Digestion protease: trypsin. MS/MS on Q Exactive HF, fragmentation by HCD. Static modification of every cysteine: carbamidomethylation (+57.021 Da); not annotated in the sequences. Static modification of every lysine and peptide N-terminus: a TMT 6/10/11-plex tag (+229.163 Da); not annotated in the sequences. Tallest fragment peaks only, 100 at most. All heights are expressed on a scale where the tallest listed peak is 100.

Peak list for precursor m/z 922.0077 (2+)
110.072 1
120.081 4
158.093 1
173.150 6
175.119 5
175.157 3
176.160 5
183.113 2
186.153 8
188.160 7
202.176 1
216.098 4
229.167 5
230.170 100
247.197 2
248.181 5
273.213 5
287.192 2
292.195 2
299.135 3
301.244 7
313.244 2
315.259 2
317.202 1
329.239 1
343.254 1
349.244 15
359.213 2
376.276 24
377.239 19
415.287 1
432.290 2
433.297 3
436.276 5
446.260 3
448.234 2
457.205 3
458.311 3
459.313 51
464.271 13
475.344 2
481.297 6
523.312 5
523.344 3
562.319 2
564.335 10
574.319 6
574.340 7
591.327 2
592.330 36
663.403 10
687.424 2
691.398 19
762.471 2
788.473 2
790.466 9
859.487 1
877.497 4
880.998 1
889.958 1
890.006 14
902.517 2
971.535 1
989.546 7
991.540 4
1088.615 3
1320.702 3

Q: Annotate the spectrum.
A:
ion	m/z
imm. F	120.081
whole tag	230.170
a_1	349.244
y_1	376.276
b_1	377.239
a_2	436.276
b_2-H2O	446.260
y_2-CH4SO	459.313
b_2	464.271
y_2	523.312
a_3	564.335
b_3-H2O	574.319
y_3-CH4SO	574.340
b_3	592.330
a_4	663.403
y_4-CH4SO	687.424
b_4	691.398
a_5	762.471
y_5-CH4SO	788.473
b_5	790.466
b_6-H2O	859.487
b_6	877.497
parent-CH4SO²⁺	890.006
y_6-CH4SO	902.517
y_7-CH4SO	989.546
b_7	991.540
y_8-CH4SO	1088.615
b_10	1320.702

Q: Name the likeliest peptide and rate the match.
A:
#1 FSQVVSNTLDM[Oxidation]K (near certain)

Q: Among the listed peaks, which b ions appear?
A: b1, b2, b3, b4, b5, b6, b7 and b10.